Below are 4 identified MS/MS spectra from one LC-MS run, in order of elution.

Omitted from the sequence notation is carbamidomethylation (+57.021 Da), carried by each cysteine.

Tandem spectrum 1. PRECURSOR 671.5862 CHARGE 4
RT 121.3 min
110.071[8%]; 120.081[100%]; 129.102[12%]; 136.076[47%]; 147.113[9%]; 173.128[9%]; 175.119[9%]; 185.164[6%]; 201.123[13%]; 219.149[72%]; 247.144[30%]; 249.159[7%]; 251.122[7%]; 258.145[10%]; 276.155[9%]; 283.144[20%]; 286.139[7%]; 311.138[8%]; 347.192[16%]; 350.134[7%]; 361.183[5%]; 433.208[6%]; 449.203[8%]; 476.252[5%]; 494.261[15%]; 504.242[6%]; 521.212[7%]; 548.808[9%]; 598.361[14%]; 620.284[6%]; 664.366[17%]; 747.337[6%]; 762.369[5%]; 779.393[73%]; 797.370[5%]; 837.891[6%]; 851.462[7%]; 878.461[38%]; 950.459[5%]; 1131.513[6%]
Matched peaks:
147.113 → y1 +K
276.155 → y2 +E
347.192 → y3 +A
494.261 → y4 +F
664.366 → y6 +GL
779.393 → y7 +N(deam)
878.461 → y8 +V
247.144 → b2 +VF
449.203 → b4 +SD
129.102 → y1-H2O
258.145 → y2-H2O
476.252 → y4-H2O
762.369 → y7-NH3
837.891 → b15-H2O^2
219.149 → a2
173.128 → internal LS-CO
201.123 → internal LS
286.139 → internal N(deam)GL
350.134 → internal FSD
433.208 → internal N(deam)GLF
110.071 → imm(H)
120.081 → imm(F)
136.076 → imm(Y)
Sequences that fit:
1) VFSDINASHKDYDLSIVN(deam)GLFAEK (confidence 0.90)
Molecular formula: C121H183N29O40 | Precursor neutral mass: 2682.316 Da | Order not shown by the fragments: V1-F2, S3-D4, I5-I16, G19-L20

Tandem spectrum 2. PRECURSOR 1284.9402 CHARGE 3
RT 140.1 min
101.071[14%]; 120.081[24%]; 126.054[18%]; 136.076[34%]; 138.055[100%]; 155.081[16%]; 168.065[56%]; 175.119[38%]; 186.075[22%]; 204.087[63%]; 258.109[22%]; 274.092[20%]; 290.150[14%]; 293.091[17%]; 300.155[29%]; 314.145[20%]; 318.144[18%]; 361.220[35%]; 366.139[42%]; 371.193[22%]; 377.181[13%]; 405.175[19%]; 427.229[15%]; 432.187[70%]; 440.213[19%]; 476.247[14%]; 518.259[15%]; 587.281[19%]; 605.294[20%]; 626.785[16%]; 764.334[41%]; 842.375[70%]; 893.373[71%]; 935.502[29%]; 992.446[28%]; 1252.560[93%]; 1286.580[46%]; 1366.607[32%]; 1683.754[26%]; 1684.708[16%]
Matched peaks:
175.119 → y1 +R
361.220 → y3 +SV
476.247 → y4 +D
764.334 → y6 +CQ
893.373 → y7 +E
992.446 → y8 +V
1252.560 → y10 +PY
626.785 → y10^2
1366.607 → y11 +N
1683.754 → y14 +PGY
842.375 → y14^2
300.155 → b3 +IAD
371.193 → b4 +A
518.259 → b5 +F
605.294 → b6 +S
587.281 → b6-H2O
155.081 → internal PG
258.109 → internal ADA
314.145 → internal NAQ
318.144 → internal PGY
405.175 → internal ADAF
427.229 → internal QLNA
432.187 → internal NPGY
101.071 → imm(Q)
120.081 → imm(F)
136.076 → imm(Y)
Sequences that fit:
1) IADAFSPASVDNQLNAQLAAGNPGYNPYVECQDSVR isolated at M+1 (confidence 0.85)
2) something else (confidence 0.15)
Molecular formula: C165H251N47O58S | Precursor neutral mass: 3851.799 Da (M+1 peak) | Order not shown by the fragments: I1-D3, P7-N22, P23-Y25, P27-Y28, C31-Q32, S34-V35

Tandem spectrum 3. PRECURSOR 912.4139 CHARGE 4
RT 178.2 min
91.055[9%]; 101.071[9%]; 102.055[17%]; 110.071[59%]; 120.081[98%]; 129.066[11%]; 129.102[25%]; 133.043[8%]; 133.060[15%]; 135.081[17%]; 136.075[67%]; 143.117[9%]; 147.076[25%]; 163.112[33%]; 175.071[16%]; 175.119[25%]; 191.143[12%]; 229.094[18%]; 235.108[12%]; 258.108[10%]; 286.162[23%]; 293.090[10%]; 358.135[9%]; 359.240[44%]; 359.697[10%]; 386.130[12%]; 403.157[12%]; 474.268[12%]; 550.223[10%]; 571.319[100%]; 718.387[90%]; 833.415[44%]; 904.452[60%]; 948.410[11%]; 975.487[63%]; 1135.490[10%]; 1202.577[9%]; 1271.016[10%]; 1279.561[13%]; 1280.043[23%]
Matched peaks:
175.119 → y1 +R
359.240 → y3 +LA
474.268 → y4 +D
571.319 → y5 +P
286.162 → y5^2
718.387 → y6 +F
359.697 → y6^2
833.415 → y7 +D
904.452 → y8 +A
975.487 → y9 +A
175.071 → b2 +SS
403.157 → b4 +NN
550.223 → b5 +F
386.130 → b4-NH3
1271.016 → b22-NH3^2
147.076 → a2
101.071 → internal GA-CO
129.066 → internal GA
229.094 → internal NN
235.108 → internal AY
258.108 → internal AAD
102.055 → imm(E)
110.071 → imm(H)
120.081 → imm(F)
136.075 → imm(Y)
Sequences that fit:
1) SSNNFNYGAYHSLEAIYHEMDNIAADFPDLAR isolated at M+1 (confidence 0.85)
2) something else (confidence 0.15)
Molecular formula: C161H229N43O53S | Precursor neutral mass: 3645.626 Da (M+1 peak) | Order not shown by the fragments: N6-I23, L30-A31

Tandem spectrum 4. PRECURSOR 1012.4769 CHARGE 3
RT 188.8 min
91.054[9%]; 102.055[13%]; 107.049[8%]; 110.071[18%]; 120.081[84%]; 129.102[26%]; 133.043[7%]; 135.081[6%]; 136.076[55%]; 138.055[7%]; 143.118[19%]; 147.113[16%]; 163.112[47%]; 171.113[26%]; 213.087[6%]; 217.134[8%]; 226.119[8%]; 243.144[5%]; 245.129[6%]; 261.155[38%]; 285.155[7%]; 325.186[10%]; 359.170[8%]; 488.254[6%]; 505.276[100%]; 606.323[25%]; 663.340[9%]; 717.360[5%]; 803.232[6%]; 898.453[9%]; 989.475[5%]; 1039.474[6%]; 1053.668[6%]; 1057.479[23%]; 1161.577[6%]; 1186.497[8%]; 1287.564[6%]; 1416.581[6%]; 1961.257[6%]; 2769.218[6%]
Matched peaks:
147.113 → y1 +K
261.155 → y2 +N
505.276 → y4 +PF
606.323 → y5 +T
1057.479 → y8 +CYQ
1287.564 → y10 +TE
171.113 → b2 +GL
285.155 → b3 +N
129.102 → y1-H2O
243.144 → y2-H2O
488.254 → y4-NH3
717.360 → y6-NH3
1039.474 → y8-H2O
663.340 → b7-NH3
143.118 → a2
217.134 → internal PF-CO
245.129 → internal PF
325.186 → internal LNP
359.170 → internal PFN
102.055 → imm(E)
120.081 → imm(F)
133.043 → imm(C(cam))
136.076 → imm(Y)
Sequences that fit:
1) GLNPLNAYSDLAEFLETECYQTPFNK isolated at M+1 (confidence 0.90)
Molecular formula: C136H200N32O45S | Precursor neutral mass: 3034.409 Da (M+1 peak) | Order not shown by the fragments: G1-L2, P4-E16, T17-E18, C19-Q21, P23-F24

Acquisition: The sample originates from Homo sapiens. Enzyme used for proteolysis: trypsin. Frag. method: HCD.